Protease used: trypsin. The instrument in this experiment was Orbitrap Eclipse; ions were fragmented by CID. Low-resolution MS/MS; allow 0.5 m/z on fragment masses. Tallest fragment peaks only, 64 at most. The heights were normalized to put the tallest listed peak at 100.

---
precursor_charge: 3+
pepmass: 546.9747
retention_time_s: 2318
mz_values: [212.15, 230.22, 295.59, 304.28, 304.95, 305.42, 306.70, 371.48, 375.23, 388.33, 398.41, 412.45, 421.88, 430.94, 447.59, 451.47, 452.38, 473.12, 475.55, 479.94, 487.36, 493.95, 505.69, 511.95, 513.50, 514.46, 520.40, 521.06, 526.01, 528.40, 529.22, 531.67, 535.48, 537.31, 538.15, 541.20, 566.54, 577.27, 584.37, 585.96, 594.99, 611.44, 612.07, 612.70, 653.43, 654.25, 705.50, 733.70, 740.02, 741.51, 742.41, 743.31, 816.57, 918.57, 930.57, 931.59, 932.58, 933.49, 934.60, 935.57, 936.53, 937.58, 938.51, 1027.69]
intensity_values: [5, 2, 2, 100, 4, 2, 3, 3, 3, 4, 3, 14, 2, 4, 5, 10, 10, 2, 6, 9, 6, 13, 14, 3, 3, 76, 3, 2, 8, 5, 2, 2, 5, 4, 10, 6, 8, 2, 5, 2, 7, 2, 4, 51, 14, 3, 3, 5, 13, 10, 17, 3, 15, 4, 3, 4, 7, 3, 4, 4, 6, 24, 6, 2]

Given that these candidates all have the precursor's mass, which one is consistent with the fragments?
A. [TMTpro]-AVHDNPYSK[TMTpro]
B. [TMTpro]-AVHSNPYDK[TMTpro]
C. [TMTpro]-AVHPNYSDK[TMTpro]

Pick C, [TMTpro]-AVHPNYSDK[TMTpro]. Matched b and y ion counts: 9 for A, 9 for B and 14 for C.

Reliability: near certain
Marked peaks: 412.45: b5^2+, 451.47: y1, 475.55: b2, 493.95: b6^2+, 505.69: y6-H2O^2+, 514.46: y6^2+, 566.54: y2, 594.99: b8^2+, 612.70: b3, 653.43: y3, 654.25: y3 13C, 816.57: y4, 930.57: y5, 1027.69: y6